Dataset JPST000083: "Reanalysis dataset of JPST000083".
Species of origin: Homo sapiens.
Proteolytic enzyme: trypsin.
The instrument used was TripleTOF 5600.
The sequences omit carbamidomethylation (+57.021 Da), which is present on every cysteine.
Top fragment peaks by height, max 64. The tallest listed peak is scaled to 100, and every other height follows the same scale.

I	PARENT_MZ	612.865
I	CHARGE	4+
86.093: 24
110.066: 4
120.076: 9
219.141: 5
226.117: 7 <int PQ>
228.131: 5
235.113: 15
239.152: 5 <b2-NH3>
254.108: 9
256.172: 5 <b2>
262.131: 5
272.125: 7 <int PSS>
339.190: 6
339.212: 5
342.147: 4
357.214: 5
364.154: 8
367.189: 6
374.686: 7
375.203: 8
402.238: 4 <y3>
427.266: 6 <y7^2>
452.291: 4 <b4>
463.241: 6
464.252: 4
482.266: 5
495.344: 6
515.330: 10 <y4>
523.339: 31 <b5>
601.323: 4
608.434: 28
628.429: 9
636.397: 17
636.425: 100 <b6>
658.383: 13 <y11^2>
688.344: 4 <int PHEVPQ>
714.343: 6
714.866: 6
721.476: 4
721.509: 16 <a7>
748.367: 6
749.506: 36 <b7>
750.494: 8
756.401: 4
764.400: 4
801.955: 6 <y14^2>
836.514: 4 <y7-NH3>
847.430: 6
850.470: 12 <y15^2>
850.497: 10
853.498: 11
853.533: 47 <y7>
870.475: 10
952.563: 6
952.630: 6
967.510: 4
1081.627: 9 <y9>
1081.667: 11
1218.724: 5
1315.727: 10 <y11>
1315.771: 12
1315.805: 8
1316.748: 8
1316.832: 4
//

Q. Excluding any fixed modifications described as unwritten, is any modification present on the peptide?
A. Modifications to report: none.

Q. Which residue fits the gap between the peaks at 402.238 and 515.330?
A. The match is leucine or isoleucine (L/I): gap 113.092, residue mass 113.084.

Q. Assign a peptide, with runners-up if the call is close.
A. VRPVALIPSSIPHEVPQILINR [0.99]

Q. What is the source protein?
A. NAD-dependent protein deacetylase sirtuin-1 (SIRT1, Q96EB6), residues 445 to 466.

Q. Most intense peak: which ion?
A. The annotation at m/z 636.425 is b6, which stands for the first 6 residues (VRPVAL), charge 1+.

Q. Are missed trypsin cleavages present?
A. Missed cleavages: none.

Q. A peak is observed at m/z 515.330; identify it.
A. m/z 515.330 corresponds to y4, i.e. the last 4 residues (LINR), charge 1+.